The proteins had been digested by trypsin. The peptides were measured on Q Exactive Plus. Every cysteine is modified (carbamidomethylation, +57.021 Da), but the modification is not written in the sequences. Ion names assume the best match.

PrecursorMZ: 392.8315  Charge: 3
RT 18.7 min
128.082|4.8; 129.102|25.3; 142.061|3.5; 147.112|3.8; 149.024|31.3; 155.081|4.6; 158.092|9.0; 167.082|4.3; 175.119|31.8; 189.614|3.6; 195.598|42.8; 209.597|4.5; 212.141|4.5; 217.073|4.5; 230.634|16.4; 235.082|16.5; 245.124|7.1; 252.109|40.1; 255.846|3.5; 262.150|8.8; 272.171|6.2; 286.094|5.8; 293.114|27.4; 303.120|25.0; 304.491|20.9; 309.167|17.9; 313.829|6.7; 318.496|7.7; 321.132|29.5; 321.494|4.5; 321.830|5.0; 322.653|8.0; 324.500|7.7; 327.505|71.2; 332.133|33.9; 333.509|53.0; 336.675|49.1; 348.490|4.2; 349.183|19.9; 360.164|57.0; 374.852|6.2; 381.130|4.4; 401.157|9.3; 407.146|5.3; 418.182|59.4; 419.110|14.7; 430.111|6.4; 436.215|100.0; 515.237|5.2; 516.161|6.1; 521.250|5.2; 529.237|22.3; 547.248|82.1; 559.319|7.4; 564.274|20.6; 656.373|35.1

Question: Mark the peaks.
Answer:
- y1, 175.119
- y2, 262.150
- y3, 349.183
- y4, 436.215
- y5, 564.274
- b2, 252.109
- b3, 419.110
- b4, 516.161
- y1-NH3, 158.092
- y2-NH3, 245.124
- y5-NH3, 547.248
- y6-NH3(2+), 322.653
- b2-NH3, 235.082
- b3-H3PO4, 321.132
- b4-H3PO4, 418.182
- b4-H3PO4(2+), 209.597
- b5-H3PO4, 515.237

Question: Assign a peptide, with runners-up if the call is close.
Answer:
* NHS[Phospho]PPQSSSR | confident

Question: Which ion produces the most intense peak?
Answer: It is y4 at m/z 436.215: the last 4 residues (SSSR), charge 1+.